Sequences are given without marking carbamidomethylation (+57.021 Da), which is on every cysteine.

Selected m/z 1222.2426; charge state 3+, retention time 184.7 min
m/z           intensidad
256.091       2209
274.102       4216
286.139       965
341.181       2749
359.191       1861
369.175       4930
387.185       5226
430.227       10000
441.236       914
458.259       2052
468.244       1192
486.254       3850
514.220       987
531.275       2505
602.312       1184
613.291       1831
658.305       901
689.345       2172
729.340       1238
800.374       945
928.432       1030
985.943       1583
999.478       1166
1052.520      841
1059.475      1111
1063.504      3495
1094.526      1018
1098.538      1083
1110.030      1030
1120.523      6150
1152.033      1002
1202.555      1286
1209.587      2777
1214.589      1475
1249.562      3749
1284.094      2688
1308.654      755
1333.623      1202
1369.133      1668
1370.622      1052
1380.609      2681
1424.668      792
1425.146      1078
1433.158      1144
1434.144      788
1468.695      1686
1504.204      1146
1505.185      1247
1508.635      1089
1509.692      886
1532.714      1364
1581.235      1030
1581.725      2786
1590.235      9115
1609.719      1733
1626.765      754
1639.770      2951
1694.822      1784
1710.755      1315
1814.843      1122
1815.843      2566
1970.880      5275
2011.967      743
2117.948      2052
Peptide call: no reliable match

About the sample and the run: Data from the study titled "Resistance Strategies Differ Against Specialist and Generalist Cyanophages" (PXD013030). Conditions of this sample: organism: Synechococcus; treatment: cyanophage infection. The proteins had been digested by trypsin. Spectra from Q Exactive, fragmentation method HCD.